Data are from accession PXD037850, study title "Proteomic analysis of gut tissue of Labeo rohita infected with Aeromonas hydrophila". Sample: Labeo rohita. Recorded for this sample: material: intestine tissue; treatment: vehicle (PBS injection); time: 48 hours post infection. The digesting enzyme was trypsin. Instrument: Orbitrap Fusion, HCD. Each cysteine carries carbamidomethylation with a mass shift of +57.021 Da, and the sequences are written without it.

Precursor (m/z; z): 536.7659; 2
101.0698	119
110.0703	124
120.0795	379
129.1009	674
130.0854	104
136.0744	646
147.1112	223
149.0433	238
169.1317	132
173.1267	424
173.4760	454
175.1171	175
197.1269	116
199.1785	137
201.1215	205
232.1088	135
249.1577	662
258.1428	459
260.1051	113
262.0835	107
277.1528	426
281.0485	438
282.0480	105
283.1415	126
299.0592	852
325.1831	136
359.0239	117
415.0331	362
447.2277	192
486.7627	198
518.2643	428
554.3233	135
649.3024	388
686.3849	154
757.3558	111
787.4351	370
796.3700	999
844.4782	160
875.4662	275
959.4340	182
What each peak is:
175.1171: y1
447.2277: y4
518.2643: y5
649.3024: y6
796.3700: y7
959.4340: y8
277.1528: b2
249.1577: a2
260.1051: int(MAG)
120.0795: immonium F
136.0744: immonium Y
Peptide call: IYFMAGTNR
Match confidence: firm
Modifications: none
Formula: C48H73N13O13S
Cleavages seen: 6 of 8
Order not fixed by the main ion series: G6-N8